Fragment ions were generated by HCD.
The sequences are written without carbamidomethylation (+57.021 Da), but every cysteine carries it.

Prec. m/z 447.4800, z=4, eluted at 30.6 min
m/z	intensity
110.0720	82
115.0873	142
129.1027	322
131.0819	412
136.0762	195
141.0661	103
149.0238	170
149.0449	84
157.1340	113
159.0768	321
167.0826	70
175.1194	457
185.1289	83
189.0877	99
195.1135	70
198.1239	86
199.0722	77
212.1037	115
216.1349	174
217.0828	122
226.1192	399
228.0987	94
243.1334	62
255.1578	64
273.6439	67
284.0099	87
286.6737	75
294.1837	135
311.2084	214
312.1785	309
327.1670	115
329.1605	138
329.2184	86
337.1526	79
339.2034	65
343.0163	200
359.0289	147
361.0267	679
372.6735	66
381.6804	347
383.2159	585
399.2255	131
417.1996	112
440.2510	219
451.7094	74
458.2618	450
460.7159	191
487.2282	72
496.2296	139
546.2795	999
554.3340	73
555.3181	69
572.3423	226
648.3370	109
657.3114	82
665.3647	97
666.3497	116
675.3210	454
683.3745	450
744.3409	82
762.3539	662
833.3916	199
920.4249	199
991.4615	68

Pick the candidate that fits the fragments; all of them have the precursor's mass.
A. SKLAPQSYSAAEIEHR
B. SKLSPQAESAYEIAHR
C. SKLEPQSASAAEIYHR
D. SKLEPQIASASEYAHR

D, peptide SKLEPQIASASEYAHR. Count the b and y ions that match: 4 for A, 5 for B, 7 for C and 19 for D.

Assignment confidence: fairly confident
Marked peaks: y1 175.1194 | y2 312.1785 | y3 383.2159 | y4 546.2795 | y4++ 273.6439 | y5 675.3210 | y6 762.3539 | y6++ 381.6804 | y7 833.3916 | y7++ 417.1996 | y8 920.4249 | y8++ 460.7159 | y9 991.4615 | y9++ 496.2296 | b2 216.1349 | b3 329.2184 | b4 458.2618 | b5 555.3181 | b6 683.3745 | y5-H2O 657.3114 | y5-H2O++ 329.1605 | y6-H2O 744.3409 | y6-H2O++ 372.6735 | y8-H2O++ 451.7094 | y9-H2O++ 487.2282 | b2-H2O 198.1239 | b3-H2O 311.2084 | b4-H2O 440.2510 | b6-H2O 665.3647 | b6-NH3 666.3497 | internal AS-CO 131.0819 | internal AS-H2O 141.0661 | internal IA-CO 157.1340 | internal AS 159.0768 | internal IA 185.1289 | internal SE-CO 189.0877 | internal SE-H2O 199.0722 | internal SE 217.0828 | internal PQ 226.1192 | internal LE 243.1334 | internal PQI 339.2034 | immonium H 110.0720 | immonium Y 136.0762